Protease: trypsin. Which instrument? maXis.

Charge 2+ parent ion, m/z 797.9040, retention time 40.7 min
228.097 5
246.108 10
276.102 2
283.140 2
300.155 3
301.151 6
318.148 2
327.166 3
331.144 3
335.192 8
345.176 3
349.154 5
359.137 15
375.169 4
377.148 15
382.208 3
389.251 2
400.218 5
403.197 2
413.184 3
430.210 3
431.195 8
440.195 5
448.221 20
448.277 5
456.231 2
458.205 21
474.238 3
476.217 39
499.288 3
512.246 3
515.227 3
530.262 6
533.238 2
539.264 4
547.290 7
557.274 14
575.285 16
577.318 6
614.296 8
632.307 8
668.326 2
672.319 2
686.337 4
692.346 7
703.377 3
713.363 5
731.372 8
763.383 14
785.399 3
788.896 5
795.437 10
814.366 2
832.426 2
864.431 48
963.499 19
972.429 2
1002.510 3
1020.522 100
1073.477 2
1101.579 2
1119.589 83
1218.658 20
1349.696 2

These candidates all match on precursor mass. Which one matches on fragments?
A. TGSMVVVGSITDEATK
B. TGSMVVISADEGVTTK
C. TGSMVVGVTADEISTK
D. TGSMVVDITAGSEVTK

Choice C (TGSMVVGVTADEISTK).

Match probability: 0.99
Peak labels: y3 335.19, y4 448.28, y5 577.32, y6 692.35, y7 763.38, y8 864.43, y9 963.50, y10 1020.52, y11 1119.59, y12 1218.66, y13 1349.70, b3 246.11, b4 377.15, b5 476.22, b6 575.29, b7 632.31, b8 731.37, b9 832.43, y10-H2O 1002.51, y11-H2O 1101.58, b3-H2O 228.10, b4-H2O 359.14, b5-H2O 458.21, b6-H2O 557.27, b7-H2O 614.30, b8-H2O 713.36, a4 349.15, a5 448.22, a6 547.29, a8 703.38, precursor-H2O²⁺ 788.90, internal-GSM 276.10, internal-SMV 318.15, internal-GSMV 375.17